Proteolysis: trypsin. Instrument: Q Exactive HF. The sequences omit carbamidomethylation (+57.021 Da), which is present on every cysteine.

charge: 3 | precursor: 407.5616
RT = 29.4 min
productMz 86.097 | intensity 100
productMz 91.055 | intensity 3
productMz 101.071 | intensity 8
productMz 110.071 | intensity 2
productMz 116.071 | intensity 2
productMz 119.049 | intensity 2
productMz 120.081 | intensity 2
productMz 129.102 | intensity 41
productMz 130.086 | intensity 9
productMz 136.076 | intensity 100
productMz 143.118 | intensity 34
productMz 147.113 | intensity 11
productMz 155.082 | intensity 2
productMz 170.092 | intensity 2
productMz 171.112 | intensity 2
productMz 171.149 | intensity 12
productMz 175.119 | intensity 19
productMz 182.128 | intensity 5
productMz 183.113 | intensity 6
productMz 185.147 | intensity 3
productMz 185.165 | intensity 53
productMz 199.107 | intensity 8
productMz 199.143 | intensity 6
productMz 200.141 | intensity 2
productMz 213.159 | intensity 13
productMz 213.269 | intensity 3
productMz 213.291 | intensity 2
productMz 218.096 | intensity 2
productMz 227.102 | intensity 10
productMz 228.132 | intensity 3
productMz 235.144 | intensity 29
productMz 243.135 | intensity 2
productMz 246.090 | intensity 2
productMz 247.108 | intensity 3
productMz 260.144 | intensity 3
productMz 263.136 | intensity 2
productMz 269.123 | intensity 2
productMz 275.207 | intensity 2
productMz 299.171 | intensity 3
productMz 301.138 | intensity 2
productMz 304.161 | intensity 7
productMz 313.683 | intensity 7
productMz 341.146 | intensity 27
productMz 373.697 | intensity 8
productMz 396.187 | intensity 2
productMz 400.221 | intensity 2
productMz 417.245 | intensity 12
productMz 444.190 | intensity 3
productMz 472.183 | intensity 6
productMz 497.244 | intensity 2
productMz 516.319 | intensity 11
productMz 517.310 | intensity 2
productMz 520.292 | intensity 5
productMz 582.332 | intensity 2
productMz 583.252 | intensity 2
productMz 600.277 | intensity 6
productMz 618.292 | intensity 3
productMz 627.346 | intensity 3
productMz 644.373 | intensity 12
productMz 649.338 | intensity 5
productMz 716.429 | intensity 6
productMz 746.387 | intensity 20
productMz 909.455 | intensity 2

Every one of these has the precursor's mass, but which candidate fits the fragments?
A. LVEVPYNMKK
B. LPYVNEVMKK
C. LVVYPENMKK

Choice C (LVVYPENMKK). Matching the b and y ions to the spectrum gives 4 for A, 2 for B and 8 for C.

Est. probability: 0.99
Fragment matches:
* 86.10 = imm. L/I
* 129.10 = y1-H2O
* 130.09 = y1-NH3
* 136.08 = imm. Y
* 147.11 = y1
* 171.15 = internal VV-CO
* 185.17 = a2
* 199.11 = internal PE-CO
* 199.14 = internal VV
* 213.16 = b2
* 218.10 = internal NM-CO
* 227.10 = internal PE
* 246.09 = internal NM
* 260.14 = internal MK
* 275.21 = y2
* 341.15 = internal PEN
* 373.70 = y6^2
* 472.18 = internal PENM
* 520.29 = y4
* 600.28 = internal PENMK
* 649.34 = y5
* 746.39 = y6
* 909.46 = y7